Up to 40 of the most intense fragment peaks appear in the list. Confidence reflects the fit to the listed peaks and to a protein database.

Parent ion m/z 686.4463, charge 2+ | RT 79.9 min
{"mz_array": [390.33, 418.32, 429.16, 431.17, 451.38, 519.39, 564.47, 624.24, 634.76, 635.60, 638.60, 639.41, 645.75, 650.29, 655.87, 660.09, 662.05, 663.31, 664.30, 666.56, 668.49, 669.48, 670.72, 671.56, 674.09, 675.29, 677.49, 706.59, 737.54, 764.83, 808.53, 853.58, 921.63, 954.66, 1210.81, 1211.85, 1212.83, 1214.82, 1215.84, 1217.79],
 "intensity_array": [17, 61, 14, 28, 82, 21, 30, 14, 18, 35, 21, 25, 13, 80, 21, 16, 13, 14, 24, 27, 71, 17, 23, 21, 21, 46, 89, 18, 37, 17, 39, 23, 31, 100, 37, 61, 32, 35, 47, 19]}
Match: [TMTpro]-ITFAALK[TMTpro]
ID confidence: 0.99
Elemental formula: C53[13C]14H112N10[15N]4O15 | Precursor mass error: -0.2 ppm | Intensity explained: 47% | Bonds covered: 6 of 6 | Protein match: Acetyl-CoA carboxylase, isoform A (Acc, A1Z784) | Order taken from the database: none
Peak assignments: 390.33 a1; 418.32 b1; 451.38 y1; 519.39 b2; 564.47 y2; 635.60 y3; 638.60 a3; 666.56 b3; 677.49 parent-H2O++; 706.59 y4; 737.54 b4; 808.53 b5; 853.58 y5; 921.63 b6; 954.66 y6

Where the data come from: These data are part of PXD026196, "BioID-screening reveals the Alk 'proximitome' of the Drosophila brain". Sample organism: Drosophila melanogaster. Sample conditions: material: larval brain; extract: streptavidin pull-down of biotinylated proteins. The enzyme used for digestion was trypsin. Setup: Orbitrap Fusion Lumos, CID. Fragment m/z values are accurate only to about 0.5.